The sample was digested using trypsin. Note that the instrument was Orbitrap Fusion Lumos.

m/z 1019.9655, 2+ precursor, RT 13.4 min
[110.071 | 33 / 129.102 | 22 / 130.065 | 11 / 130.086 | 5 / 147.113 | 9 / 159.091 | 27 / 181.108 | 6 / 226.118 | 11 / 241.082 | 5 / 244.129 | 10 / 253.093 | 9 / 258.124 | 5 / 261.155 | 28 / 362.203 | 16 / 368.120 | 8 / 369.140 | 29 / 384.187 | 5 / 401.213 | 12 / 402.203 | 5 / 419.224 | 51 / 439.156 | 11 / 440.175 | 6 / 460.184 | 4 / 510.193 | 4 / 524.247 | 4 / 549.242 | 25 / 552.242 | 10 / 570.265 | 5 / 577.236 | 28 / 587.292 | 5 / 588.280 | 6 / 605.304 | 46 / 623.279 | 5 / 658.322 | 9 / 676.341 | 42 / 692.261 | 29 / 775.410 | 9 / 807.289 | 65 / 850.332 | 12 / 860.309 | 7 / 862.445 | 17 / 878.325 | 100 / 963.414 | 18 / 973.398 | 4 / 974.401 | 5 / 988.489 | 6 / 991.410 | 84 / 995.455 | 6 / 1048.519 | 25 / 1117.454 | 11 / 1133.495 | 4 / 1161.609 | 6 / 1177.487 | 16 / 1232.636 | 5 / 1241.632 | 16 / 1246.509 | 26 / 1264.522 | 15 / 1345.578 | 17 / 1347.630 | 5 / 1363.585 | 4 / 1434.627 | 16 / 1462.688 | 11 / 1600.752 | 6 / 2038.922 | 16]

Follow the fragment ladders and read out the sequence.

Converting the precursor at m/z 1019.9655 (2+) to neutral mass gives 2037.916 Da.

Beginning at water plus a proton (19.018), read the y ions from the C-terminus:
y1 147.113: +128.095 = K
y2 261.155: +114.042 = N
y3 362.203: +101.048 = T
y4 419.224: +57.021 = G
y5 605.304: +186.080 = W
y6 676.341: +71.037 = A
y7 775.410: +99.069 = V
y8 862.445: +87.035 = S
y9 1048.519: +186.074 = W
y10 1161.609: +113.090 = L/I
y11 1232.636: +71.027 = A
y13 1462.688: +230.052 = a gap consistent with D + D
Delta (MH+ - last y): 576.24 = residues left unassigned

b series (read from the N-terminus; start 1.007, a proton):
b ion 241.082: +240.075 = residues left unassigned
b ion 369.140: +128.058 = Q
b ion 440.175: +71.035 = A
b ion 577.236: +137.061 = H
b ion 692.261: +115.025 = D
b ion 807.289: +115.028 = D
b ion 878.325: +71.036 = A
b ion 991.410: +113.085 = L/I
b ion 1177.487: +186.077 = W
b ion 1264.522: +87.035 = S
b ion 1363.585: +99.063 = V
b ion 1434.627: +71.042 = A

These steps get as far as [240.075 Da]QAHDDALWSVAWGTNK, leaving the gaps open. L stands for leucine or isoleucine, which have the same mass.

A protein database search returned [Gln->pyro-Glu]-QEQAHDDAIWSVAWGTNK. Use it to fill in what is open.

The gap of 240.075 is [Gln->pyro-Glu]-QE, calculated 240.075.
Total: 2037.918 Da calculated, 2037.916 Da from the precursor.

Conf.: 0.99
Ion assignments: 147.113 [y1], 261.155 [y2], 362.203 [y3], 419.224 [y4], 605.304 [y5], 676.341 [y6], 775.410 [y7], 862.445 [y8], 1048.519 [y9], 1161.609 [y10], 1232.636 [y11], 1462.688 [y13], 241.082 [b2], 369.140 [b3], 440.175 [b4], 577.236 [b5], 692.261 [b6], 807.289 [b7], 878.325 [b8], 991.410 [b9], 1177.487 [b10], 1264.522 [b11], 1363.585 [b12], 1434.627 [b13], 129.102 [y1-18], 130.086 [y1-17], 244.129 [y2-17], 401.213 [y4-18], 587.292 [y5-18], 588.280 [y5-17], 860.309 [b8-18], 973.398 [b9-18], 1246.509 [b11-18], 1345.578 [b12-18], 549.242 [a5], 850.332 [a8], 963.414 [a9], 2038.922 [parent], 253.093 [int. HD], 258.124 [int. AW], 368.120 [int. HDD], 439.156 [int. AHDD], 110.071 [H immonium], 159.091 [W immonium], 974.401 [b9-18+i]